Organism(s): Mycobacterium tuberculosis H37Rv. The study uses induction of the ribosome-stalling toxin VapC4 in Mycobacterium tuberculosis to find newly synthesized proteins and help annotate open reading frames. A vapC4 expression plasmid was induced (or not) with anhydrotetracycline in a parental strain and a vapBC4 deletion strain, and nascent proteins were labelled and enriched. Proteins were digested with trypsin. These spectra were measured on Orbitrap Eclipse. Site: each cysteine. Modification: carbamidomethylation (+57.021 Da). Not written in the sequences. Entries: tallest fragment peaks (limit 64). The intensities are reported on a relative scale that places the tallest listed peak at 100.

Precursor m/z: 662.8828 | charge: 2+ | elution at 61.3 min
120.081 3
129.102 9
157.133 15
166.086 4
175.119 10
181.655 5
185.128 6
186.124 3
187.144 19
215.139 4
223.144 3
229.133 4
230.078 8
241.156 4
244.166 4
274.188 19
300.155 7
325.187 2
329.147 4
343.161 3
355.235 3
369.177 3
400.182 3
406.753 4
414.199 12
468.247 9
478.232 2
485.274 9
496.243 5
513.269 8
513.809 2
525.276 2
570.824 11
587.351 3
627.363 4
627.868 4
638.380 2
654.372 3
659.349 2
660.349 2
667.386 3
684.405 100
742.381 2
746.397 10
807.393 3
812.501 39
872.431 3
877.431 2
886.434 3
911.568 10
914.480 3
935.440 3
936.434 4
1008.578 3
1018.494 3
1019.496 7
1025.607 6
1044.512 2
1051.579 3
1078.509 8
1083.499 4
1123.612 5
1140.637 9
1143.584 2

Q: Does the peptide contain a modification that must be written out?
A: Modifications to report: none.

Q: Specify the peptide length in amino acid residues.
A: The peptide has 12 residues.

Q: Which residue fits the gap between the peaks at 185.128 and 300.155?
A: The distance between the peaks is 115.027, which fits the residue mass of aspartate (D), 115.027.

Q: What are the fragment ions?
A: 157.133 a2 | 175.119 y1 | 185.128 b2 | 230.078 internal DN | 274.188 y2 | 300.155 b3 | 329.147 internal DNV | 343.161 internal LDN | 406.753 y7++ | 414.199 b4 | 485.274 a5 | 496.243 b5-NH3 | 513.269 b5 | 570.824 y10++ | 587.351 y5 | 627.363 y11++ | 627.868 y11++ M+1 | 654.372 precursor-NH3++ | 684.405 y6 | 812.501 y7 | 911.568 y8 | 1008.578 y9-NH3 | 1025.607 y9 | 1051.579 b10 | 1123.612 y10-NH3 | 1140.637 y10

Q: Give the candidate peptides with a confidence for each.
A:
1) ALDNVKPALEVR - very high